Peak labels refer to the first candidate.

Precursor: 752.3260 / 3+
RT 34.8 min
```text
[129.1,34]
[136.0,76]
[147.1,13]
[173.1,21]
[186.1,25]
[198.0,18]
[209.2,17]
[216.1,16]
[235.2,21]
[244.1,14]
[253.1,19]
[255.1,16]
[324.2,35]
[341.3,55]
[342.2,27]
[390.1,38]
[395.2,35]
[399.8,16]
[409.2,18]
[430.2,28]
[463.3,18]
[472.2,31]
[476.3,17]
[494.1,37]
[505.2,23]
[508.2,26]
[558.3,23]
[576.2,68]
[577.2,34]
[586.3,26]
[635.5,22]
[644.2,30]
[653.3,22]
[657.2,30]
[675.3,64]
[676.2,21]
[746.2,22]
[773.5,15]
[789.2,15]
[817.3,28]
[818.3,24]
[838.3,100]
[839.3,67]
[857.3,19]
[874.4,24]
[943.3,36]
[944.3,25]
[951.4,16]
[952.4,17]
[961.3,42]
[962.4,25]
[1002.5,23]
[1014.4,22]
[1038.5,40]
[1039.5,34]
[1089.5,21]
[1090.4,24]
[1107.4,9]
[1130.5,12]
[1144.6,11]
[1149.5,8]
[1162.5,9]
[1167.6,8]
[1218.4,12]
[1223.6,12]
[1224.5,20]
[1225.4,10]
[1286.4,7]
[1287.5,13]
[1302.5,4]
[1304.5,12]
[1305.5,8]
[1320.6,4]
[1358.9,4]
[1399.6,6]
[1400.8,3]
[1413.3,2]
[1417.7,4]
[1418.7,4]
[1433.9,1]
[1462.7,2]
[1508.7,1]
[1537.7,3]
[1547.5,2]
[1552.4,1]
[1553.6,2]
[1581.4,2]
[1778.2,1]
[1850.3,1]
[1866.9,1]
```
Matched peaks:
838.3  y7
136.0  imm. Y
576.2  y5
839.3  y7 iso1
675.3  y6
961.3  b10
1038.5  y9
390.1  y3
943.3  b10-H2O
577.2  y5 iso1
644.2  b14-H2O++ or b14-NH3++
657.2  y6-H2O
430.2  b3
817.3  b8
508.2  b11-H2O++ or b11-NH3++
944.3  b10-H2O iso1
962.4  b10 iso1
874.4  b9
505.2  y4
746.2  b7
676.2  y6 iso1
1089.5  b12
253.1  y2
409.2  b8++
476.3  y8++
951.4  y8
789.2  a8
147.1  b2++
1304.5  b14
1223.6  y11
1305.5  b14 iso1
1149.5  y10-NH3
1286.4  b14-H2O
1399.6  b15-H2O
1417.7  b15
1418.7  b15 iso1
1400.8  b15-H2O iso1
Peptide candidates:
  YEHSGDGAGSAGQSLYVAN[Deamidated]HAY 99%
Calculated monoisotopic mass: 2253.9563 Da
Mass error: -0.1 ppm
Bonds covered: 16 of 21
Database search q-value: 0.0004
Stretches of unproven order: Y1-E2, S4-G7, A21-Y22

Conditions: Organism(s): Xenopus laevis. Sample details: material: egg extract; extract: biotinylated H3.3 N-terminal tail peptide pull-down, streptavidin beads. Protease for the digest: trypsin. Recorded with HCD fragmentation (instrument: Orbitrap Fusion). MS2 resolution: low (0.5 m/z tolerance).